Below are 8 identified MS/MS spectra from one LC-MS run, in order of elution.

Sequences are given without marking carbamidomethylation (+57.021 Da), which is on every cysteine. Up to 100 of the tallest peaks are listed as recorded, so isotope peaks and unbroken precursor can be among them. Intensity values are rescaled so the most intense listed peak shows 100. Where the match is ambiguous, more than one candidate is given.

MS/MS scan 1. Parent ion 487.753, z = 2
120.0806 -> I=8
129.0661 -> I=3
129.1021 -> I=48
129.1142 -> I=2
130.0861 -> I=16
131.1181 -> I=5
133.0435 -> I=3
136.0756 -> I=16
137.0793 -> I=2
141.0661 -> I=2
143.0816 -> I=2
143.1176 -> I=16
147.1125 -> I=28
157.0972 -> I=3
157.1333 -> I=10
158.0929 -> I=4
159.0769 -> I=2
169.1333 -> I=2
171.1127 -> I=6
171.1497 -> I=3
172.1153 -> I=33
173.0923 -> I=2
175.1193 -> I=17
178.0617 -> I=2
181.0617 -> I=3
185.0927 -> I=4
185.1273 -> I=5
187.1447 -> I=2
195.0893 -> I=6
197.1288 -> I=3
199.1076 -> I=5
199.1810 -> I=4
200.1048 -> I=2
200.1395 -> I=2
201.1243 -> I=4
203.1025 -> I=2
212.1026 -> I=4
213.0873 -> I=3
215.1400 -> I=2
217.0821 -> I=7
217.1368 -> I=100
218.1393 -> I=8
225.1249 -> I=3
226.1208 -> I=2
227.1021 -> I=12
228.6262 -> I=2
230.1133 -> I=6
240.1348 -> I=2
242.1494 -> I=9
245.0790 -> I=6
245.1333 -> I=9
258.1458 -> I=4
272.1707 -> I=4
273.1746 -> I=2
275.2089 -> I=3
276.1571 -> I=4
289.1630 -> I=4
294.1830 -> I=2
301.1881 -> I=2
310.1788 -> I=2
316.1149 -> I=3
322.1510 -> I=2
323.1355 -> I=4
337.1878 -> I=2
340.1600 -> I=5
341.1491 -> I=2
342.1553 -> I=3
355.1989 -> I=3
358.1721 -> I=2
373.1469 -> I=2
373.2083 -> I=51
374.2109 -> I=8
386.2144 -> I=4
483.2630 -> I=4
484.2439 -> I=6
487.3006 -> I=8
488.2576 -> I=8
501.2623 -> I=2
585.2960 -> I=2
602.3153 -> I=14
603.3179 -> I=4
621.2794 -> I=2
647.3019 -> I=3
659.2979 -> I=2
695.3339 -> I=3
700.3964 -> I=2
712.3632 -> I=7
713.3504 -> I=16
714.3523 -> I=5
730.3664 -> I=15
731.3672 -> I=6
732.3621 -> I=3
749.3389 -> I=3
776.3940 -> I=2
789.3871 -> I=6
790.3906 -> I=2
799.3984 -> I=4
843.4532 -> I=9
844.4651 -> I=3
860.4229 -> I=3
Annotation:
- 147.1125: y1
- 276.1571: y2
- 373.2083: y3
- 501.2623: y4
- 602.3153: y5
- 730.3664: y6
- 843.4532: y7
- 245.1333: b2
- 129.1021: y1-H2O
- 130.0861: y1-NH3
- 258.1458: y2-H2O
- 355.1989: y3-H2O
- 483.2630: y4-H2O
- 484.2439: y4-NH3
- 585.2960: y5-NH3
- 712.3632: y6-H2O
- 713.3504: y6-NH3
- 217.1368: a2
- 199.1076: int. PE-CO
- 212.1026: int. QT-H2O
- 226.1208: int. QP
- 227.1021: int. PE
- 230.1133: int. QT
- 242.1494: int. LQ
- 340.1600: int. QTQ-H2O
- 358.1721: int. QTQ
- 218.1393: a2 iso1
- 374.2109: y3 iso1
- 603.3179: y5 iso1
- 714.3523: y6-NH3 iso1
- 731.3672: y6 iso1
Call: MLQTQPEK, 99%
Chemical formula: C41H71N11O14S; Precursor neutral mass: 973.491 Da; Order not shown by the fragments: none

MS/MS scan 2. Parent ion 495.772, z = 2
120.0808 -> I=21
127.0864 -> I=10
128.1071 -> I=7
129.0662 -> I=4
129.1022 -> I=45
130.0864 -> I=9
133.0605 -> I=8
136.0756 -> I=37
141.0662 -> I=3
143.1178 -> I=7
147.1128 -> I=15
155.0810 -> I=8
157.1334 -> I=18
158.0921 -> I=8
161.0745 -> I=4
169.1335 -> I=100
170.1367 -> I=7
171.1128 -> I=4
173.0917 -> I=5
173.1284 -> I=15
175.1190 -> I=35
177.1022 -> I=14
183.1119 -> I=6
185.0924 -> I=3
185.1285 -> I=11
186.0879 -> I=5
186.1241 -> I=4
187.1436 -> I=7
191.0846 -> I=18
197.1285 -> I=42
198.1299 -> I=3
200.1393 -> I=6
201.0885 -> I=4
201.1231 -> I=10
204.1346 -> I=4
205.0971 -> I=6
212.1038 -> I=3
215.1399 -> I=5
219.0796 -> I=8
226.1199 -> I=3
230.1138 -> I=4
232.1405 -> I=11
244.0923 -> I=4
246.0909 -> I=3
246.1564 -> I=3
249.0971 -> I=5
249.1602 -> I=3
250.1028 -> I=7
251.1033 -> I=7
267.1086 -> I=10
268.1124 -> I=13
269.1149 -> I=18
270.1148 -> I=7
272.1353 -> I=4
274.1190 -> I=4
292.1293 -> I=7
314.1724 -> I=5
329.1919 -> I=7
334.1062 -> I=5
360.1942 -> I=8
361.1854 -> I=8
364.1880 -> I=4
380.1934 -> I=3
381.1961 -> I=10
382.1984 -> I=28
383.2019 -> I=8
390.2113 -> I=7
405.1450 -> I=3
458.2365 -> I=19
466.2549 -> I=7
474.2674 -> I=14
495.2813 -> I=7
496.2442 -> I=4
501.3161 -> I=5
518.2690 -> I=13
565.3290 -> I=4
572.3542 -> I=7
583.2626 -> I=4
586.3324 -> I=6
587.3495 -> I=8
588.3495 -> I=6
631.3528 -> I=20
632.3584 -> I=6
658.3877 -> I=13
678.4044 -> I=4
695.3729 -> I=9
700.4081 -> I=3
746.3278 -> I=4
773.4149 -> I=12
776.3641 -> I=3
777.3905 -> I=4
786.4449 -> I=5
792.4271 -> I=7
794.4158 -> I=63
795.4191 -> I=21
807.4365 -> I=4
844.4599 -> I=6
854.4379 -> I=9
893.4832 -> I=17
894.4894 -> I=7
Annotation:
- 175.1190: y1
- 361.1854: y3
- 458.2365: y4
- 586.3324: y5
- 786.4449: y7
- 205.0971: b2
- 292.1293: b3
- 158.0921: y1-NH3
- 274.1190: b3-H2O
- 177.1022: a2
- 120.0808: imm F
Call: GFSLKPGER, 90%
Chemical formula: C44H71N13O13; Precursor neutral mass: 989.529 Da; Order not shown by the fragments: G1-F2, G7-E8

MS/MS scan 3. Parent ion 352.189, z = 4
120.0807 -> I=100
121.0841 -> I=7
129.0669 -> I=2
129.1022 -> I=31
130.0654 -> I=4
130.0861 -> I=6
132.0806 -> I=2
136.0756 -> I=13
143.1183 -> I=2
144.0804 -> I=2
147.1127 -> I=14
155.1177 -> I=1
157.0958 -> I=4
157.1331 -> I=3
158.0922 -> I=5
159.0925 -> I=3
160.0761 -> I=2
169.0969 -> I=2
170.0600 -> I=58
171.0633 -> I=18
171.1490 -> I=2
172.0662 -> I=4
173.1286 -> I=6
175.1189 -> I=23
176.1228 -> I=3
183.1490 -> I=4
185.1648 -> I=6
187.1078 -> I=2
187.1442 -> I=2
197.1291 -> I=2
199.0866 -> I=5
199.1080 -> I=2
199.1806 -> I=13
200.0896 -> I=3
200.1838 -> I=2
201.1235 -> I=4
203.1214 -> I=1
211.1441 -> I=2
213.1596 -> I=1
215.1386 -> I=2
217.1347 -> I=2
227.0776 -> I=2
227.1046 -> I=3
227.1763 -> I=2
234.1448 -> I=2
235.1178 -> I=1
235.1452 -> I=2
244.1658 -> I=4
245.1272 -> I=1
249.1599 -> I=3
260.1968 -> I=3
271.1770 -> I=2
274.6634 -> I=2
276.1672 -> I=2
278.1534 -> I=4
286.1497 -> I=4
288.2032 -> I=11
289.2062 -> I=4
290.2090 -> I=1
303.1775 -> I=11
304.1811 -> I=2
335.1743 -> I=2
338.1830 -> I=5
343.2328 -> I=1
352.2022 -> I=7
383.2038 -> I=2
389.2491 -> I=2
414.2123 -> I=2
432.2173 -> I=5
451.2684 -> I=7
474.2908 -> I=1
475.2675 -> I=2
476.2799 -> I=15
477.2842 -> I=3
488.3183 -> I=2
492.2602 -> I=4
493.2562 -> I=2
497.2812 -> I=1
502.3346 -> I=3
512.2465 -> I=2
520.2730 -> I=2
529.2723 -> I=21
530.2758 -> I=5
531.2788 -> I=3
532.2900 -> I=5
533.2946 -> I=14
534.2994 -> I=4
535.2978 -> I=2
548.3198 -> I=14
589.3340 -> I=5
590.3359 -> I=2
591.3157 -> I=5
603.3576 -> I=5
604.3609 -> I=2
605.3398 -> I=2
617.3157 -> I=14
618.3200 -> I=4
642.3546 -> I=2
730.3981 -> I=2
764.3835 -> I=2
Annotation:
- 175.1189: y1
- 303.1775: y2
- 432.2173: y3
- 529.2723: y4
- 642.3546: y5
- 245.1272: b2
- 764.3835: b6
- 158.0922: y1-NH3
- 286.1497: y2-NH3
- 414.2123: y3-H2O
- 512.2465: y4-NH3
- 217.1347: a2
- 383.2038: int. PER
- 617.3157: int. PERPH
- 730.3981: int. PERPHL
- 120.0807: imm F
- 121.0841: imm F iso1
- 176.1228: y1 iso1
- 304.1811: y2 iso1
- 530.2758: y4 iso1
- 531.2788: y4 iso2
- 618.3200: int. PERPH iso1
Call: FPERPHLPEQR, 99%
Chemical formula: C63H96N20O17; Precursor neutral mass: 1404.727 Da; Order not shown by the fragments: F1-P2, E3-H6

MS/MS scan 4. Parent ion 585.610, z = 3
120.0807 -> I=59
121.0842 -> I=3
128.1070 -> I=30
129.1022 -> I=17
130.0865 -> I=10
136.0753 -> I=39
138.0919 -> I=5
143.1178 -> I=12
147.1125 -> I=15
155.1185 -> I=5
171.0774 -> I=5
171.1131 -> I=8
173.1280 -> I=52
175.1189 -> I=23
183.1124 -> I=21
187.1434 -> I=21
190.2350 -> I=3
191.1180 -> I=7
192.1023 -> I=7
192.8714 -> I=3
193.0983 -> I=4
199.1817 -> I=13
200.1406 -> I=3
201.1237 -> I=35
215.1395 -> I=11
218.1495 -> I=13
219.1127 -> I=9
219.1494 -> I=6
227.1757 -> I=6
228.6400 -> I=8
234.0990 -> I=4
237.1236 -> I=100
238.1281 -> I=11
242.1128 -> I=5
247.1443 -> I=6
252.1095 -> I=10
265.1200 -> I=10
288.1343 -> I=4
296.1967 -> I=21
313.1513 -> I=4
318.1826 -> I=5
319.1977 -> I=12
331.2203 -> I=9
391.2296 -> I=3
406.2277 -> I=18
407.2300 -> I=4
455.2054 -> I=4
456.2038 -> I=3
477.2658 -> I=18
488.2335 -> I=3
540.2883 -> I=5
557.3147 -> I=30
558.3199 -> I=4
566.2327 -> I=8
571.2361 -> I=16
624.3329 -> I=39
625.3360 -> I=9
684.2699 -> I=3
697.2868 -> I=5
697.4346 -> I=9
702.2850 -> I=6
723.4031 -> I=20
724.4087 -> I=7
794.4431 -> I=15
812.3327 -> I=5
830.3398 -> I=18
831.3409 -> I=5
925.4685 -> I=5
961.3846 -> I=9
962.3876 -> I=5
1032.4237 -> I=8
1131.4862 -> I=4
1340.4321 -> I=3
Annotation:
- 147.1125: y1
- 218.1495: y2
- 319.1977: y3
- 406.2277: y4
- 477.2658: y5
- 624.3329: y6
- 723.4031: y7
- 794.4431: y8
- 925.4685: y9
- 265.1200: b2
- 702.2850: b7
- 830.3398: b8
- 961.3846: b9
- 1032.4237: b10
- 1131.4862: b11
- 129.1022: y1-H2O
- 130.0865: y1-NH3
- 200.1406: y2-H2O
- 201.1237: y2-NH3
- 684.2699: b7-H2O
- 812.3327: b8-H2O
- 237.1236: a2
- 143.1178: int. AV-CO
- 171.1131: int. AV
- 191.1180: int. FA-CO
- 219.1127: int. FA
- 219.1494: int. VF-CO
- 247.1443: int. VF
- 252.1095: int. GGH
- 318.1826: int. AVF
- 120.0807: imm F
- 136.0753: imm Y
- 121.0842: imm F iso1
- 238.1281: a2 iso1
- 407.2300: y4 iso1
- 625.3360: y6 iso1
- 724.4087: y7 iso1
- 831.3409: b8 iso1
- 962.3876: b9 iso1
Call: TYGGHGEQMAVFASTAK, 99%
Chemical formula: C76H115N21O25S; Precursor neutral mass: 1753.808 Da; Order not shown by the fragments: T1-Y2, G3-E7

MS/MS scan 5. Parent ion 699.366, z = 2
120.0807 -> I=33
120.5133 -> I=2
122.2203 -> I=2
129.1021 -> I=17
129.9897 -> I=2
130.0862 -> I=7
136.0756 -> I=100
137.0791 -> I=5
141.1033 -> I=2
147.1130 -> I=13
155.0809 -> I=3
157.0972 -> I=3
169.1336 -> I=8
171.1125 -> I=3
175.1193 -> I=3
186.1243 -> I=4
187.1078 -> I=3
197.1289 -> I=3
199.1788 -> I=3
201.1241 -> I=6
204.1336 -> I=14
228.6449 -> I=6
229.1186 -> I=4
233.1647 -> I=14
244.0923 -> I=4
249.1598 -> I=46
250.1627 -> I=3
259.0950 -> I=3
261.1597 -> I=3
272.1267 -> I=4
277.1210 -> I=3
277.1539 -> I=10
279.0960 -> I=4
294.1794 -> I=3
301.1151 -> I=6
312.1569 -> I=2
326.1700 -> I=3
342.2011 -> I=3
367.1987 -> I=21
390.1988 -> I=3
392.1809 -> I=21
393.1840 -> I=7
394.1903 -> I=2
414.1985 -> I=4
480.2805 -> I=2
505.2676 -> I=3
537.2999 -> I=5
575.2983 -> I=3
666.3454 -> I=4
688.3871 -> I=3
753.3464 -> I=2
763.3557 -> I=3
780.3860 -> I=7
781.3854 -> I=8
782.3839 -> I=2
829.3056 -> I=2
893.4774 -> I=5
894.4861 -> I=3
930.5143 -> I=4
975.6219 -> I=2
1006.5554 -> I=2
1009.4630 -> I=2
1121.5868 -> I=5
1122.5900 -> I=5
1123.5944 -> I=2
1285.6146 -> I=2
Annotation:
- 147.1130: y1
- 204.1336: y2
- 367.1987: y3
- 480.2805: y4
- 537.2999: y5
- 666.3454: y6
- 780.3860: y7
- 893.4774: y8
- 1006.5554: y9
- 1121.5868: y10
- 277.1539: b2
- 392.1809: b3
- 505.2676: b4
- 129.1021: y1-H2O
- 130.0862: y1-NH3
- 186.1243: y2-H2O
- 187.1078: y2-NH3
- 763.3557: y7-NH3
- 249.1598: a2
- 171.1125: int. GI
- 201.1241: int. DL-CO
- 229.1186: int. DL
- 244.0923: int. NE
- 279.0960: int. YD
- 301.1151: int. NEG
- 342.2011: int. DLI
- 414.1985: int. INEG
- 136.0756: imm Y
- 137.0791: imm Y iso1
- 250.1627: a2 iso1
- 393.1840: b3 iso1
- 394.1903: b3 iso2
- 894.4861: y8 iso1
- 1122.5900: y10 iso1
- 1123.5944: y10 iso2
Call: LYDLINEGIYGK, 99%
Chemical formula: C65H100N14O20; Precursor neutral mass: 1396.717 Da; Order not shown by the fragments: L1-Y2

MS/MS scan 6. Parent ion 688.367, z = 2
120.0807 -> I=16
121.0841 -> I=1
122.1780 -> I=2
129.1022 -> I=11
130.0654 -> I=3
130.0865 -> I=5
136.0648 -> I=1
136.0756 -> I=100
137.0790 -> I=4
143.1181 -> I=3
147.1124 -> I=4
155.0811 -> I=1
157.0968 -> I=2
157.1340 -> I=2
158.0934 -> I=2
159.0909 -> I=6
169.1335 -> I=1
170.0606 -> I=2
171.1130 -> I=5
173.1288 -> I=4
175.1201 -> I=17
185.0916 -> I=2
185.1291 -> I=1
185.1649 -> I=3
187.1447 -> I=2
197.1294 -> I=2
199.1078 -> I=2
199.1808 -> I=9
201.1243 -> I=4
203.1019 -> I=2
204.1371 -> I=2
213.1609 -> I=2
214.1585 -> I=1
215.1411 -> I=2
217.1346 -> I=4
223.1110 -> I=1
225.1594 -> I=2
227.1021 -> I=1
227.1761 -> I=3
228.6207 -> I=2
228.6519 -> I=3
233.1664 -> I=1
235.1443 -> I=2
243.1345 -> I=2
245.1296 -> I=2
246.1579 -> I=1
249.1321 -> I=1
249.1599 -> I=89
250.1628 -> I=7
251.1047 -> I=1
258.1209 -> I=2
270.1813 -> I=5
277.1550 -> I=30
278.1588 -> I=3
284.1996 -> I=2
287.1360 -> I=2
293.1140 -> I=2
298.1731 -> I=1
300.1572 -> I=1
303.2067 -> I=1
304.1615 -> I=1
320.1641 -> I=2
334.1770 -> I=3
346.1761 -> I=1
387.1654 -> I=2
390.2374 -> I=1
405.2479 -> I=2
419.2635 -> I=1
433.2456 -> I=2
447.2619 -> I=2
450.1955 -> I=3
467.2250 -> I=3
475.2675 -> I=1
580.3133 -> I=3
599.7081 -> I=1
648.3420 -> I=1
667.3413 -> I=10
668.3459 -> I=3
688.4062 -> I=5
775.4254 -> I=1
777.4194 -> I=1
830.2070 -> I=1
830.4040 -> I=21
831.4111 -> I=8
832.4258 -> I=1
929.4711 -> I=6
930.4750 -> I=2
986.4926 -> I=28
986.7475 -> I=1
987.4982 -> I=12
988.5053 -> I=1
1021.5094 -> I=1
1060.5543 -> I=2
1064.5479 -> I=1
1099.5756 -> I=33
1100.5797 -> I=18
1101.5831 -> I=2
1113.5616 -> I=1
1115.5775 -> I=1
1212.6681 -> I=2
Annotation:
- 175.1201: y1
- 304.1615: y2
- 467.2250: y3
- 580.3133: y4
- 667.3413: y5
- 334.1770: y5++
- 830.4040: y6
- 929.4711: y7
- 986.4926: y8
- 1099.5756: y9
- 1212.6681: y10
- 277.1550: b2
- 390.2374: b3
- 447.2619: b4
- 158.0934: y1-NH3
- 287.1360: y2-NH3
- 450.1955: y3-NH3
- 249.1599: a2
- 419.2635: a4
- 129.1022: int. GV-CO
- 143.1181: int. LG-CO
- 157.0968: int. GV
- 171.1130: int. LG
- 173.1288: int. SL-CO
- 199.1808: int. IL-CO
- 201.1243: int. SL
- 227.1761: int. IL
- 251.1047: int. YS
- 270.1813: int. LGV
- 284.1996: int. ILG
- 293.1140: int. YE
- 433.2456: int. LGVY
- 136.0756: imm Y
- 137.0790: imm Y iso1
- 250.1628: a2 iso1
- 278.1588: b2 iso1
- 668.3459: y5 iso1
- 831.4111: y6 iso1
- 930.4750: y7 iso1
- 987.4982: y8 iso1
- 988.5053: y8 iso2
- 1100.5797: y9 iso1
- 1101.5831: y9 iso2
Call: YILGVYSLYER, 99%
Chemical formula: C66H98N14O18; Precursor neutral mass: 1374.719 Da; Order not shown by the fragments: none

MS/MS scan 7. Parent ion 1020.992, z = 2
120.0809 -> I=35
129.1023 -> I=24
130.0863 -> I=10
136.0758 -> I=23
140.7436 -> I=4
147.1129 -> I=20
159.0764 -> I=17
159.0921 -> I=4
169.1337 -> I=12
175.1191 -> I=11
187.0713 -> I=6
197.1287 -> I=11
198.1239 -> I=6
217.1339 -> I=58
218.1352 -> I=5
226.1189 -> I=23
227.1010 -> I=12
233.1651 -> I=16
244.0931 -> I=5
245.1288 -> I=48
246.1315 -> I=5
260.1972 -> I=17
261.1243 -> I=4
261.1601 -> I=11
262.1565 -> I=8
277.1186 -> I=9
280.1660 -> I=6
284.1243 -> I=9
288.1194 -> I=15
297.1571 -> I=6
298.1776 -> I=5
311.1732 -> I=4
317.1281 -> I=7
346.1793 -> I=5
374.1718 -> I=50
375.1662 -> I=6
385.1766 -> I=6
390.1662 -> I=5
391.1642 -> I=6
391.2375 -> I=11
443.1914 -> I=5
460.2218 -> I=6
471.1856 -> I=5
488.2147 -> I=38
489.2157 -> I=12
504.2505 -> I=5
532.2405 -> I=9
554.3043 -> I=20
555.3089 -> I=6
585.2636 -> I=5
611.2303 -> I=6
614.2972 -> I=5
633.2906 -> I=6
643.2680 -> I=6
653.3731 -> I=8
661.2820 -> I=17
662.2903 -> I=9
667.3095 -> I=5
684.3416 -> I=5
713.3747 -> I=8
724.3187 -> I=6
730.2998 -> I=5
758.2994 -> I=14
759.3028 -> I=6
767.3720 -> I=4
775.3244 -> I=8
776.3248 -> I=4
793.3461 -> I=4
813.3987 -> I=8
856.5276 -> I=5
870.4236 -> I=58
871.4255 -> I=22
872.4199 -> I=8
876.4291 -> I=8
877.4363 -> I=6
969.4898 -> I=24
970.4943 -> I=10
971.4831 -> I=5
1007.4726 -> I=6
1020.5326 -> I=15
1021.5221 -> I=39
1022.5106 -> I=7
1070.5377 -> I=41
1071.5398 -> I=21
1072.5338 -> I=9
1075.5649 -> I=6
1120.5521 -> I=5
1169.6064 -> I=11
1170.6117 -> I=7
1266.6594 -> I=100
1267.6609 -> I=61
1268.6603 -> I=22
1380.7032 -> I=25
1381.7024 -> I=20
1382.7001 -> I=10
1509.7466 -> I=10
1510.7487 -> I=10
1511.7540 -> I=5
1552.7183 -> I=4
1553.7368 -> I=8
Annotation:
- 147.1129: y1
- 260.1972: y2
- 391.2375: y3
- 554.3043: y4
- 653.3731: y5
- 813.3987: y6
- 870.4236: y7
- 969.4898: y8
- 1070.5377: y9
- 1169.6064: y10
- 1266.6594: y11
- 1380.7032: y12
- 1509.7466: y13
- 159.0764: b2
- 288.1194: b3
- 385.1766: b4
- 532.2405: b5
- 661.2820: b6
- 775.3244: b7
- 129.1023: y1-H2O
- 130.0863: y1-NH3
- 643.2680: b6-H2O
- 758.2994: b7-NH3
- 633.2906: a6
- 169.1337: int. PV-CO
- 187.0713: int. GE
- 197.1287: int. PV
- 217.1339: int. PF-CO
- 227.1010: int. EP
- 244.0931: int. EN
- 245.1288: int. PF
- 277.1186: int. FE
- 280.1660: int. PVT-H2O
- 284.1243: int. GEP
- 298.1776: int. PVT
- 311.1732: int. NPV
- 317.1281: int. VGC
- 374.1718: int. EPF
- 391.1642: int. FEN
- 488.2147: int. PFEN
- 585.2636: int. PFENP
- 614.2972: int. PVTVGC
- 120.0809: imm F
- 136.0758: imm Y
- 218.1352: int. PF-CO iso1
- 246.1315: int. PF iso1
- 489.2157: int. PFEN iso1
- 555.3089: y4 iso1
- 662.2903: b6 iso1
- 759.3028: b7-NH3 iso1
- 776.3248: b7 iso1
- 871.4255: y7 iso1
- 970.4943: y8 iso1
- 1071.5398: y9 iso1
- 1072.5338: y9 iso2
- 1170.6117: y10 iso1
- 1267.6609: y11 iso1
- 1268.6603: y11 iso2
- 1381.7024: y12 iso1
- 1382.7001: y12 iso2
- 1510.7487: y13 iso1
- 1511.7540: y13 iso2
Call: TGEPFENPVTVGCVYMLK, 99%
Chemical formula: C91H141N21O28S2; Precursor neutral mass: 2039.969 Da; Order not shown by the fragments: T1-G2

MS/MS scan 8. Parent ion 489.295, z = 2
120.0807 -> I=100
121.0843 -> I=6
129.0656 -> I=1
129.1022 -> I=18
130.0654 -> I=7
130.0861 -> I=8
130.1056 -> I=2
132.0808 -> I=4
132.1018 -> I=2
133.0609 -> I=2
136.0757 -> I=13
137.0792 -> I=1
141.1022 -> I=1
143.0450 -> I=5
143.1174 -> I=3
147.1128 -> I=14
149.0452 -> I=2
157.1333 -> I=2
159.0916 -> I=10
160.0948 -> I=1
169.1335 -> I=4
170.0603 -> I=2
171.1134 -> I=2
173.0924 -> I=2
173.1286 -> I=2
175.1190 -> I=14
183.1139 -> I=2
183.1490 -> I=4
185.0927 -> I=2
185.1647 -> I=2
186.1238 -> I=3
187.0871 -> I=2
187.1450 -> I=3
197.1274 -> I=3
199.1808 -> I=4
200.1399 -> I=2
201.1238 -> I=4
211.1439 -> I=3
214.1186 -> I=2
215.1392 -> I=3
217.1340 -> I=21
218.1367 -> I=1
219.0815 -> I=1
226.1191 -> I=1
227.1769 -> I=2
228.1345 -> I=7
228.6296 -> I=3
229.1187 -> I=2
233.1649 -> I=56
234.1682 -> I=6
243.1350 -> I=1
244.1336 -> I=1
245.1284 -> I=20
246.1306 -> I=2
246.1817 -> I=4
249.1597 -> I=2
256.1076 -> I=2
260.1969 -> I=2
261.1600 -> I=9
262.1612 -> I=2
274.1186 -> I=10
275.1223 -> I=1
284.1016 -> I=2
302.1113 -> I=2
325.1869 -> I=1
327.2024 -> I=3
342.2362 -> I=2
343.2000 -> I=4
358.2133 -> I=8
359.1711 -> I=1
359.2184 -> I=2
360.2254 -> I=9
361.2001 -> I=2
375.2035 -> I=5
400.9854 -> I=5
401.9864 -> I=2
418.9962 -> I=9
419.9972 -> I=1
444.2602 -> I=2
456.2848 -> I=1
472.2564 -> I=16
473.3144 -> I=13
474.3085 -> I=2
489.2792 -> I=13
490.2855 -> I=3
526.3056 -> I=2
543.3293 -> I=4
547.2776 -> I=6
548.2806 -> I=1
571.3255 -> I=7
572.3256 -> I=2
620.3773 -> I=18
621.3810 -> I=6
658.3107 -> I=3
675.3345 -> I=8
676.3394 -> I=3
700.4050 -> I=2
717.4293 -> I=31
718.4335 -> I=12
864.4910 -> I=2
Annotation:
- 147.1128: y1
- 246.1817: y2
- 360.2254: y3
- 620.3773: y5
- 717.4293: y6
- 864.4910: y7
- 261.1600: b2
- 358.2133: b3
- 129.1022: y1-H2O
- 130.0861: y1-NH3
- 343.2000: y3-NH3
- 456.2848: y4-NH3
- 700.4050: y6-NH3
- 233.1649: a2
- 186.1238: int. NV-CO
- 200.1399: int. LN-CO
- 214.1186: int. NV
- 217.1340: int. FP-CO
- 228.1345: int. LN
- 245.1284: int. FP
- 327.2024: int. LNV
- 375.2035: int. FLN
- 472.2564: int. PFLN
- 571.3255: int. PFLNV
- 120.0807: imm F
- 121.0843: imm F iso1
- 130.1056: y1-H2O iso1
- 218.1367: int. FP-CO iso1
- 234.1682: a2 iso1
- 246.1306: int. FP iso1
- 262.1612: b2 iso1
- 359.2184: b3 iso1
- 572.3256: int. PFLNV iso1
- 621.3810: y5 iso1
- 718.4335: y6 iso1
Call: IFPFLNVK, 99%
Chemical formula: C50H76N10O10; Precursor neutral mass: 976.575 Da; Order not shown by the fragments: F4-L5

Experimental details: Protease: trypsin. Acquisition: HCD on Q Exactive HF.